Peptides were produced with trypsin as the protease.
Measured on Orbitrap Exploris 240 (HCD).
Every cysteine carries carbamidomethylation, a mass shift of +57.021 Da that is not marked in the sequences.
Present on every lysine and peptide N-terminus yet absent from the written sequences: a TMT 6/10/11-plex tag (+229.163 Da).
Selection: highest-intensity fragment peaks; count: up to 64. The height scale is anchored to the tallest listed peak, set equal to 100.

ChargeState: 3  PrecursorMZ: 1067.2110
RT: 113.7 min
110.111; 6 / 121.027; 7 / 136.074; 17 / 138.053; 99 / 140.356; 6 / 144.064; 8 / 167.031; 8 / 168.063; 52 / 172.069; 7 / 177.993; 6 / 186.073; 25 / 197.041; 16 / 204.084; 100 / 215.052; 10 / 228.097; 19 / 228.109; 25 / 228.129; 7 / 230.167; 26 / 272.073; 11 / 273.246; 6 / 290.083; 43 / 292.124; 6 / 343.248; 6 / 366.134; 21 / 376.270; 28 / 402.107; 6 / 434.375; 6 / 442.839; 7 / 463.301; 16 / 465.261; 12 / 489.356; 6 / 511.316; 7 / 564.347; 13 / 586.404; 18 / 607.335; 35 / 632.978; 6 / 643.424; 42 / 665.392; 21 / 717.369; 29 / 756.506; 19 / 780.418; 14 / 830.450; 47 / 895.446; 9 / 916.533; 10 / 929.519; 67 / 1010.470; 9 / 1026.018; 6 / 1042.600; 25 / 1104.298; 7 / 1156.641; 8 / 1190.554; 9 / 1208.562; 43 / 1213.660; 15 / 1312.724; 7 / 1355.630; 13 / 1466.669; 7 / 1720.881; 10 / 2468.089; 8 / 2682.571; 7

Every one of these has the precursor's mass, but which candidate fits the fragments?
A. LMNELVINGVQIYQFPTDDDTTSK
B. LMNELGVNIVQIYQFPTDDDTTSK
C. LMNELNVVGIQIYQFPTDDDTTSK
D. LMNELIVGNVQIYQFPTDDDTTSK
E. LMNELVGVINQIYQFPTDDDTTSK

Answer: A, LMNELVINGVQIYQFPTDDDTTSK. In terms of matched b and y ions, the counts are 17 for A, 14 for B, 13 for C, 15 for D and 14 for E.

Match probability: 0.99
Explained peaks: 376.270 y1, 463.301 y2, 564.347 y3, 665.392 y4, 780.418 y5, 895.446 y6, 1010.470 y7, 1208.562 y9, 1355.630 y10, 343.248 b1, 717.369 b4, 830.450 b5, 929.519 b6, 1042.600 b7, 1156.641 b8, 1213.660 b9, 1312.724 b10, 1190.554 y9-H2O, 1466.669 y11-NH3, 136.074 Imm-Y, 230.167 cleaved tag